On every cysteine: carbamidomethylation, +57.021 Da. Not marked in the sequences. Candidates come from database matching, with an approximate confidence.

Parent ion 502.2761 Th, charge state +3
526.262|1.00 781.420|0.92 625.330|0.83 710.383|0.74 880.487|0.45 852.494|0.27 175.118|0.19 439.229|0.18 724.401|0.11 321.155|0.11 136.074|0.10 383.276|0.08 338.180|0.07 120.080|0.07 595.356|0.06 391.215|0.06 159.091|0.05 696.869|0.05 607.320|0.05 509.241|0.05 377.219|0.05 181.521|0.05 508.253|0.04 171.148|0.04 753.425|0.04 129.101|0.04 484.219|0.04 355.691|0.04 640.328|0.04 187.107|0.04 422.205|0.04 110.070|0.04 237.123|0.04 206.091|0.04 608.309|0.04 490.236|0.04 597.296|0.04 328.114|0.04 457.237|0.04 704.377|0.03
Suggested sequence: LLRPDDAVVSTYR, probability 0.99
Mods: none | Elemental formula: C66H109N19O21 | Monoisotopic mass: 1503.8045 Da | Error: +1.3 ppm | Share of listed intensity explained: 88% | Cleavages seen: 9 of 12 | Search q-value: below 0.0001 | Protein match: Pyruvate dehydrogenase E1 component subunit alpha (PDHE1A, S8ENF7) | Location: 304-316 | Neutral mass: 1503.806 Da | Order not shown by the fragments: L1-R3, P4-D5
Ions assigned: {"Imm-Y": 136.074, "y1": 175.118, "int VS": 187.107, "y2-NH3": 321.155, "int PDD": 328.114, "y2": 338.180, "b6(2+)": 355.691, "b3": 383.276, "b7(2+)": 391.215, "y3-NH3": 422.205, "y3": 439.229, "y4-H2O": 508.253, "y4": 526.262, "b5": 595.356, "y5-H2O": 607.320, "y5-NH3": 608.309, "y5": 625.330, "b6": 710.383, "y6": 724.401, "a7": 753.425, "b7": 781.420, "a8": 852.494, "b8": 880.487}

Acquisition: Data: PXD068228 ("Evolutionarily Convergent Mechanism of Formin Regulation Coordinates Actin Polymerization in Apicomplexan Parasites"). The sample analysed here came from Toxoplasma gondii ME49. Conditions of this sample: strain: ME49; extract: in-gel tryptic digest. Protein digestion was performed with trypsin. MS used: Orbitrap Eclipse.